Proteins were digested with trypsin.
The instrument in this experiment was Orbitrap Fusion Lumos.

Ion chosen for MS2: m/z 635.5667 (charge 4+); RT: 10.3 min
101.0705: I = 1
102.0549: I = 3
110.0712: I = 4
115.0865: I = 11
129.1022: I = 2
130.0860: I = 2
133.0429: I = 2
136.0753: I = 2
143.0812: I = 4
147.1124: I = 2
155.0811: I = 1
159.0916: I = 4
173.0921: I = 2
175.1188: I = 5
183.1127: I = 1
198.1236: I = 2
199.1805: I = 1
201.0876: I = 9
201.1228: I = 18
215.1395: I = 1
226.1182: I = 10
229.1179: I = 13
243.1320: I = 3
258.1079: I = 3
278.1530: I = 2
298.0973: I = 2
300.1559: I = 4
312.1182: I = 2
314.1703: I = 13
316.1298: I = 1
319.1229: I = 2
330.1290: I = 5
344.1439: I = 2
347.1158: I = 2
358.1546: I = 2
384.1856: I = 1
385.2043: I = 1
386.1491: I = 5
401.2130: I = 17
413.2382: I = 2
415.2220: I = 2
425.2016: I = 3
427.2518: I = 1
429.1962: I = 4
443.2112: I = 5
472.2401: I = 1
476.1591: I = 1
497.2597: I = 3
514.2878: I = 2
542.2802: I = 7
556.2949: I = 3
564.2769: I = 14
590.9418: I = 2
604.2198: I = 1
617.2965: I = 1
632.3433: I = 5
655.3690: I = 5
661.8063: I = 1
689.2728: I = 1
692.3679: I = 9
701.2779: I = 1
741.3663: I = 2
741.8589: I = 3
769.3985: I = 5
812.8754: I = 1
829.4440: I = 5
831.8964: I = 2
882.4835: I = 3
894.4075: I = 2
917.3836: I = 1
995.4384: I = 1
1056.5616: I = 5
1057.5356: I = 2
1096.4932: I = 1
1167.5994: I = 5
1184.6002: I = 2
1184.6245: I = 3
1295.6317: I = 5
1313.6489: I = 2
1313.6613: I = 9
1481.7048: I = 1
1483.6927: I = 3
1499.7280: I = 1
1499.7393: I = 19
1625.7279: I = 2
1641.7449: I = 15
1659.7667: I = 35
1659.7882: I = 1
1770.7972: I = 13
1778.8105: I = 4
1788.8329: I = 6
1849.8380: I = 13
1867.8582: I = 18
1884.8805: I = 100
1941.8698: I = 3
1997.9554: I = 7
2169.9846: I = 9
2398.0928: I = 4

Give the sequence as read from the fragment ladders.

Precursor (4+) at m/z 635.5667: neutral mass 2538.238 Da.

y ladder as read from the C-terminus, with water plus a proton (19.018) as the base:
y1 175.1188: +156.1010 = R
y3 401.2130: +226.0942 = a gap, perhaps E + P
y4 564.2769: +163.0639 = Y
y5 692.3679: +128.0910 = K
y6 829.4440: +137.0761 = H
y8 1056.5616: +227.1176 = a gap, perhaps L/I + N, or Q + V
y9 1184.6245: +128.0629 = Q
y10 1313.6613: +129.0368 = E
y11 1499.7393: +186.0780 = W
y12 1659.7667: +160.0274 = C(+57.02)
y14 1884.8805: +225.1138 = a gap, perhaps P + Q
y15 1997.9554: +113.0749 = L/I
Last y ion to whole peptide (MH+): 541.29 = a gap, not read here

b series, N-terminal end first, starting from the mass of a proton (1.007):
b2 229.1179: +228.1106 = a gap, perhaps D + L/I, or E + V, or M + P
b3 300.1559: +71.0380 = A
b4 429.1962: +129.0403 = E
b5 542.2802: +113.0840 = L/I
b6 655.3690: +113.0888 = L/I
b(n) 1483.6927: +828.3237 = a gap, not read here

Together the steps give [gap 228.1106]AELL[gap 225.1138]C(cam)WEQ[gap 227.1176]HKY[gap 226.0942]R, with each open stretch written as its mass. Leu and Ile weigh the same, so both are written L.

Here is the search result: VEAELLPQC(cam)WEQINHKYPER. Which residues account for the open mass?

The gap of 228.1106 is VE, calculated 228.111.
The gap of 225.1138 is PQ, calculated 225.111.
The gap of 227.1176 is IN, calculated 227.127.
The gap of 226.0942 is PE, calculated 226.095.
Calculated mass 2538.233 Da; observed 2538.238 Da.

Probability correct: 0.99
Assignments:
- immonium Q, 101.0705
- immonium E, 102.0549
- immonium H, 110.0712
- immonium C(cam), 133.0429
- immonium Y, 136.0753
- immonium W, 159.0916
- internal-EA-CO, 173.0921
- y1+, 175.1188
- internal-PQ-CO, 198.1236
- internal-EA, 201.0876
- a2+, 201.1228
- internal-EL-CO, 215.1395
- internal-PQ, 226.1182
- b2+, 229.1179
- internal-EL, 243.1320
- internal-EQ, 258.1079
- b3+, 300.1559
- internal-EAE-H2O, 312.1182
- internal-AEL, 314.1703
- internal-WE, 316.1298
- internal-C(cam)W-CO, 319.1229
- internal-EAE, 330.1290
- internal-C(cam)W, 347.1158
- y3-NH3+, 384.1856
- internal-PQC(cam), 386.1491
- y3+, 401.2130
- y6++, 415.2220
- internal-AELL, 427.2518
- b4+, 429.1962
- internal-EAEL, 443.2112
- y7++, 472.2401
- internal-C(cam)WE, 476.1591
- a5+, 514.2878
- b5+, 542.2802
- y4+, 564.2769
- internal-QC(cam)WE, 604.2198
- b6+, 655.3690
- y5+, 692.3679
- y11-H2O++, 741.3663
- y11-NH3++, 741.8589
- y6+, 829.4440
- y13++, 894.4075
- y8+, 1056.5616
- y9-NH3+, 1167.5994
- y9+, 1184.6245
- y10-H2O+, 1295.6317
- y10+, 1313.6613
- y11-H2O+, 1481.7048
- b12+, 1483.6927
- y11+, 1499.7393
- y12-H2O+, 1641.7449
- y12+, 1659.7667
- y13-NH3+, 1770.7972
- y14-NH3+, 1867.8582
- y14+, 1884.8805
- y15+, 1997.9554